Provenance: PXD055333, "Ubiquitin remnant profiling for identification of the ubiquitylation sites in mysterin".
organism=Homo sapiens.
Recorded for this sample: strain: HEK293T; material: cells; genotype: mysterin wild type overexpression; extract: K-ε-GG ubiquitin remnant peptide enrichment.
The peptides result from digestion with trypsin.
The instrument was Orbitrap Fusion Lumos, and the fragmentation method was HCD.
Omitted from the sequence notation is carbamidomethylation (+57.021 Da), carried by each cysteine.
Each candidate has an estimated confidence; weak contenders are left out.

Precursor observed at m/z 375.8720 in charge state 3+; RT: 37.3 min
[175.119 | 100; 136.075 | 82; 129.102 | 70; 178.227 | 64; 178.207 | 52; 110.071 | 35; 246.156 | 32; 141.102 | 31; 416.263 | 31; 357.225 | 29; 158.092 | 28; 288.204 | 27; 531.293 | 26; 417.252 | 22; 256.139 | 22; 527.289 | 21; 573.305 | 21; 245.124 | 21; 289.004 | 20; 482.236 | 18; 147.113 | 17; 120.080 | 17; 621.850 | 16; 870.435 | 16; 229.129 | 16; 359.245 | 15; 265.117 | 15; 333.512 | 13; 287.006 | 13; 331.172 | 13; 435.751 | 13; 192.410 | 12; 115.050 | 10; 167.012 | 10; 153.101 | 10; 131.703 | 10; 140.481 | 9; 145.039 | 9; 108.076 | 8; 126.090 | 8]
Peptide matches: {"(pyro)-QGAK(gg)INEIR": "confident, 99%"}
Modifications: cyclisation to pyroglutamate on the N-terminus and a diglycine remnant of ubiquitin on K4; Calculated monoisotopic mass: 1124.5938 Da; Share of listed intensity explained: 22%; Backbone bonds with an ion: 5 of 8; From protein: Poly(rC)-binding protein 2 (PCBP2, Q15366); Location: 306-314; Species: Homo sapiens; Neutral mass: 1124.594 Da
Interpreted peaks:
[175.119 | 100 = y1; 136.075 | 82 = ?; 129.102 | 70 = ?; 178.227 | 64 = ?; 178.207 | 52 = ?; 110.071 | 35 = ?; 246.156 | 32 = ?; 141.102 | 31 = ?; 416.263 | 31 = ?; 357.225 | 29 = ?; 158.092 | 28 = y1-NH3; 288.204 | 27 = y2; 531.293 | 26 = y4; 417.252 | 22 = y3; 256.139 | 22 = ?; 527.289 | 21 = ?; 573.305 | 21 = ?; 245.124 | 21 = ?; 289.004 | 20 = ?; 482.236 | 18 = b4; 147.113 | 17 = ?; 120.080 | 17 = ?; 621.850 | 16 = ?; 870.435 | 16 = ?; 229.129 | 16 = ?; 359.245 | 15 = ?; 265.117 | 15 = ?; 333.512 | 13 = ?; 287.006 | 13 = ?; 331.172 | 13 = ?; 435.751 | 13 = ?; 192.410 | 12 = ?; 115.050 | 10 = ?; 167.012 | 10 = ?; 153.101 | 10 = ?; 131.703 | 10 = ?; 140.481 | 9 = ?; 145.039 | 9 = ?; 108.076 | 8 = ?; 126.090 | 8 = ?]